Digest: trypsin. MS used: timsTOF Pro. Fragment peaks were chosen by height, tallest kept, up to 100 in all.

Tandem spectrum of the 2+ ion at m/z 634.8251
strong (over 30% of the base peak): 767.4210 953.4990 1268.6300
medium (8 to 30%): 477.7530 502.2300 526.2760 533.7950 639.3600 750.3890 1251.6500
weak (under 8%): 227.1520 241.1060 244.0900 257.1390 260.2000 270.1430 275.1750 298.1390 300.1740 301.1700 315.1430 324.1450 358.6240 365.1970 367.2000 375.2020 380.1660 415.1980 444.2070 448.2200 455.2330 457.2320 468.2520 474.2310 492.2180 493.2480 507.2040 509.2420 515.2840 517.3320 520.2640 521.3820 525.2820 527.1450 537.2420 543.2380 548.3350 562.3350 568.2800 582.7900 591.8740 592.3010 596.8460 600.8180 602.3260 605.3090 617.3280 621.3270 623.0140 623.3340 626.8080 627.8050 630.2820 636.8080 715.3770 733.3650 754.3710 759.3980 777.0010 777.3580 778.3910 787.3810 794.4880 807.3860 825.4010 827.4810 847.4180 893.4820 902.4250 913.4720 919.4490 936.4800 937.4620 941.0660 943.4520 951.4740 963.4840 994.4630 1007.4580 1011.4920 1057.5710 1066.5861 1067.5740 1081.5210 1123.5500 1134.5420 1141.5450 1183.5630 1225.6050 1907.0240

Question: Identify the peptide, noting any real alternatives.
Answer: SDIWQLNHQK (0.99)

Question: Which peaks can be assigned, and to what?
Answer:
- 275.18: y2
- 526.28: y4
- 639.36: y5
- 767.42: y6
- 953.50: y7
- 1066.59: y8
- 533.80: y8^2
- 502.23: b4
- 630.28: b5
- 994.46: b8
- 509.24: y4-17
- 750.39: y6-17
- 936.48: y7-17
- 525.28: y8-17^2
- 582.79: y9-17^2
- 298.14: b3-18
- 365.20: LNH internal
- 380.17: NHQ internal
- 415.20: DIW internal

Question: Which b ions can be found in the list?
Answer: b4, b5 and b8.

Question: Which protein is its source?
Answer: UDP-N-acetylglucosamine 2-epimerase (Hydrolysing) (SAMN05444388_103295, A0A1M5L391), residues 359 to 368.